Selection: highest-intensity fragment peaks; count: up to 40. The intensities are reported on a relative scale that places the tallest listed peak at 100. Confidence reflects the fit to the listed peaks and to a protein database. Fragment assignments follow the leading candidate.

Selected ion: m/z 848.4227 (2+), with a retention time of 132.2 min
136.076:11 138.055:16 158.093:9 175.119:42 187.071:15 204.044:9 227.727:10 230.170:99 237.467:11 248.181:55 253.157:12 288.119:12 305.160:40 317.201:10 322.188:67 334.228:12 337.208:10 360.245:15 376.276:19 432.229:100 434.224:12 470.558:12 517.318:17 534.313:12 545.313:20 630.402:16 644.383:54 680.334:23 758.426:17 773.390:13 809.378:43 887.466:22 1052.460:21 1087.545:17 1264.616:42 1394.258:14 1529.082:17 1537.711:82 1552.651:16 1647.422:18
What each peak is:
* 175.119 = y1
* 322.188 = y2
* 680.334 = y6
* 809.378 = y7
* 1052.460 = y9
* 1264.616 = y11
* 317.201 = b1
* 432.229 = b2
* 545.313 = b3
* 644.383 = b4
* 758.426 = b5
* 887.466 = b6
* 1087.545 = b8
* 158.093 = y1-NH3
* 305.160 = y2-NH3
* 517.318 = a3
* 187.071 = int GQ(deam)
* 288.119 = int TGQ(deam)
* 230.170 = intact tag
Best hit: (tmt)-SDLVNEEATGQ(deam)FR
Reliability: high
Modified residues: a TMT 6/10/11-plex tag on the N-terminus and deamidation on Q11 | Molecular formula: C69[13C]4H115N18[15N]O27 | Protein's organism: Homo sapiens | Observed mass: 1694.831 Da

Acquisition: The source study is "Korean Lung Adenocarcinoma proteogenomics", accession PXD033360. Organism of origin: Homo sapiens. Sample conditions: material: lung tissue; clinical group: never-smoker lung adenocarcinoma without EGFR or ALK alteration; extract: tryptic peptides, high-pH reversed-phase fraction, global proteome; fraction: 7. The proteins were cleaved with trypsin. Setup: Q Exactive, HCD.